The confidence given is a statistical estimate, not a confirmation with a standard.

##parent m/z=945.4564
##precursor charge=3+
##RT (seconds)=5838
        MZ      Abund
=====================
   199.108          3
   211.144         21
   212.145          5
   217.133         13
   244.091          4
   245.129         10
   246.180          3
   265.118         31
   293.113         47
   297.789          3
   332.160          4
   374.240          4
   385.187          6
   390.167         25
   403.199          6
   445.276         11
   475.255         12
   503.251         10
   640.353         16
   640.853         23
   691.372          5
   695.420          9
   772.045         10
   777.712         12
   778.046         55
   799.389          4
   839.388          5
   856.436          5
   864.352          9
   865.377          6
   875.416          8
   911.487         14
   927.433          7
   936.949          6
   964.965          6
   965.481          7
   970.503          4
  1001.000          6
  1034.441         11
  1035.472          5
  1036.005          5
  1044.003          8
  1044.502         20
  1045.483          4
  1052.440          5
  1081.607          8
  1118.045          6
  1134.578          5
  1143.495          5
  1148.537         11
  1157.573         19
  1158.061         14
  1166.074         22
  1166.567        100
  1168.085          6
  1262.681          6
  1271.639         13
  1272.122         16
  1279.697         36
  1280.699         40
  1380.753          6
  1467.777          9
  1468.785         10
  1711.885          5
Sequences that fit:
1. YEPIPFSASMN(+0.98)ESTPTGITDHIAQVK (0.90)
Explained intensity: 70%
Backbone bonds with an ion: 17 of 25
Residues whose order the peaks leave open: Y1-E2, S9-M10, N11-E12, P15-T16, G17-I18, T19-D20, H21-I22, V25-K26
Peak labels:
m/z 199.108: int TP
m/z 211.144: int PI
m/z 212.145: int PI 13C
m/z 217.133: int PF-CO
m/z 245.129: int PF
m/z 246.180: y2
m/z 265.118: a2
m/z 293.113: b2
m/z 332.160: int PFS
m/z 374.240: y3
m/z 390.167: b3
m/z 403.199: int PFSA
m/z 445.276: y4
m/z 475.255: a4
m/z 503.251: b4
m/z 640.353: y12²⁺
m/z 640.853: y12²⁺ 13C
m/z 695.420: y6
m/z 856.436: y16²⁺
m/z 911.487: y8
m/z 965.481: y18²⁺
m/z 1001.000: y19²⁺
m/z 1036.005: y20-NH3²⁺
m/z 1044.502: y20²⁺
m/z 1081.607: y10
m/z 1118.045: y21²⁺
m/z 1157.573: y22-H2O²⁺
m/z 1158.061: y22-NH3²⁺
m/z 1166.567: y22²⁺
m/z 1262.681: y12-NH3
m/z 1271.639: y24²⁺
m/z 1279.697: y12
m/z 1280.699: y12 13C
m/z 1380.753: y13
m/z 1467.777: y14
m/z 1468.785: y14 13C

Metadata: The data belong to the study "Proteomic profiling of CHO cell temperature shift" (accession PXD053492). The origin of the sample is Cricetulus griseus. Sample details: strain: CHO-K1 (monoclonal antibody producing); material: cells; medium: SFM-II; treatment: temperature shift to 31 °C. The protease used was trypsin. The instrument was Orbitrap Eclipse, and the fragmentation method was HCD.